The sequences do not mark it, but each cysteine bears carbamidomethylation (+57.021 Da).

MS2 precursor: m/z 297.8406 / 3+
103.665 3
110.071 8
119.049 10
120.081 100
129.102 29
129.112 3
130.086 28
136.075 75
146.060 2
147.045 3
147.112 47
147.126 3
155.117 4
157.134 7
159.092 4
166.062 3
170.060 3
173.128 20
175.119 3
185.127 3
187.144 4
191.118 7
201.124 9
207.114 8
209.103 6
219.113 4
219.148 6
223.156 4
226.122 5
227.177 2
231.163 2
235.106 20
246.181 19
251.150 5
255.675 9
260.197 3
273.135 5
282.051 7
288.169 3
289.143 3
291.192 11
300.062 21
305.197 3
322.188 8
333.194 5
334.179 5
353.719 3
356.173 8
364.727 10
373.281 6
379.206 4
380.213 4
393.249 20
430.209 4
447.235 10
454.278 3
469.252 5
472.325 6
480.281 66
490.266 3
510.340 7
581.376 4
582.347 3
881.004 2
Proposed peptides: {"YFAHIIK": "very high, 99%"}
Mods: none
Error: -1.6 ppm
Matched intensity: 54%
Bond coverage: 6 of 6
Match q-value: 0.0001
Precursor neutral mass: 890.500 Da
Stretches of unproven order: none
Ions assigned:
110.071 → imm(H)
120.081 → imm(F)
129.102 → y1-H2O+
130.086 → y1-NH3+
136.075 → imm(Y)
147.112 → y1+
187.144 → y3++
191.118 → int(FA-CO)
209.103 → int(AH)
219.113 → int(FA)
223.156 → int(HI-CO)
227.177 → int(II)
251.150 → int(HI)
255.675 → y4++
260.197 → y2+
291.192 → y5++
322.188 → int(AHI)
356.173 → int(FAH)
364.727 → y6++
373.281 → y3+
510.340 → y4+
581.376 → y5+

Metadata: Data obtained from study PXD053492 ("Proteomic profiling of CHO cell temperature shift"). The analysed material came from Cricetulus griseus. Peptides were produced with trypsin as the protease. Instrument: Orbitrap Eclipse (fragmentation by HCD).